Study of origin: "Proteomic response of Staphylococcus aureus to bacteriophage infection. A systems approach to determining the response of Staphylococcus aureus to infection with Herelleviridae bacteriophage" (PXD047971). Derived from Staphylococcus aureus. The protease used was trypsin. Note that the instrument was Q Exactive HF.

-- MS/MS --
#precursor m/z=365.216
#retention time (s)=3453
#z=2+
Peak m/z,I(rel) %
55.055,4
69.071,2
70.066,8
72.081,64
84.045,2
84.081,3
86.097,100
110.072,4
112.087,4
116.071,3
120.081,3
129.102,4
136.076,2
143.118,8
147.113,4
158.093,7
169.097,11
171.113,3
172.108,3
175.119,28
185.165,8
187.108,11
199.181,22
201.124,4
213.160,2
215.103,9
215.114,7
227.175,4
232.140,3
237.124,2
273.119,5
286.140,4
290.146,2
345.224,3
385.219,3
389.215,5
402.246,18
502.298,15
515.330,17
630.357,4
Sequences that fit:
#1 VDLGLGR (prob. 99%)
Chemical formula: C31H56N10O10; Calculated monoisotopic mass: 728.4181 Da; Intensity explained: 70%; Precursor neutral mass: 728.417 Da
Peak assignments: 72.081: Imm-V; 86.097: Imm-L/I; 112.087: Imm-R-NH3; 143.118: internal-LG-CO; 158.093: y(1)-NH3; 171.113: internal-LG; 175.119: y(1); 187.108: a(2); 215.103: b(2); 215.114: y(2)-NH3; 232.140: y(2); 286.140: internal-DLG; 345.224: y(3); 385.219: y(4)-NH3; 402.246: y(4); 515.330: y(5); 630.357: y(6)